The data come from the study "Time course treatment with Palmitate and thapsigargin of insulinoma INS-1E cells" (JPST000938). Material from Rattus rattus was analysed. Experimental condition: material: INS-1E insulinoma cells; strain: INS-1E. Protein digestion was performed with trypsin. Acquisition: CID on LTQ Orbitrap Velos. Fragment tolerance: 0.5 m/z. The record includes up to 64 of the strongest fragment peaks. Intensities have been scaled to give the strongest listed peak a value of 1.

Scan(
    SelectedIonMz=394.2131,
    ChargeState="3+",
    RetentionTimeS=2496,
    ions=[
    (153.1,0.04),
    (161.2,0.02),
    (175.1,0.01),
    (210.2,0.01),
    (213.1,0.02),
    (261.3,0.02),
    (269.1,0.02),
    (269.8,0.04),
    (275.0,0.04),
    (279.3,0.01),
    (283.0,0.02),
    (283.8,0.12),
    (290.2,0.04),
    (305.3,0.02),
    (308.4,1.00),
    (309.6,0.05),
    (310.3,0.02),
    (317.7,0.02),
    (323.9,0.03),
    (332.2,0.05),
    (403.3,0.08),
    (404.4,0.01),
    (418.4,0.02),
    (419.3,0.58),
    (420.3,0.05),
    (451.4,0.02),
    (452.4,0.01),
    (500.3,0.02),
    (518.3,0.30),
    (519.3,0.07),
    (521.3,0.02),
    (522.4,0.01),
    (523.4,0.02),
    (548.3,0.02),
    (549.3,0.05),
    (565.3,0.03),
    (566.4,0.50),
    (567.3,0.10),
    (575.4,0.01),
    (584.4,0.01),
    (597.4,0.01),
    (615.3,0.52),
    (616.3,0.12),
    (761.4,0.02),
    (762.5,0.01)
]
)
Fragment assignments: [(290.2, "y2"), (403.3, "y3"), (518.3, "y4"), (615.3, "y5"), (308.4, "y5^2"), (419.3, "b1"), (566.4, "b2"), (283.8, "b2^2"), (549.3, "b2-NH3"), (404.4, "y3+i"), (420.3, "b1+i"), (519.3, "y4+i"), (567.3, "b2+i"), (616.3, "y5+i")]
Proposed sequence: [iTRAQ8plex]-NFPDLDR [0.99]
Chemical formula: C45[13C]7H81N14[15N]O16 | Intensity explained: 84% | Source protein: Carboxypeptidase E (Cpe, P15087) | Residues: 190-196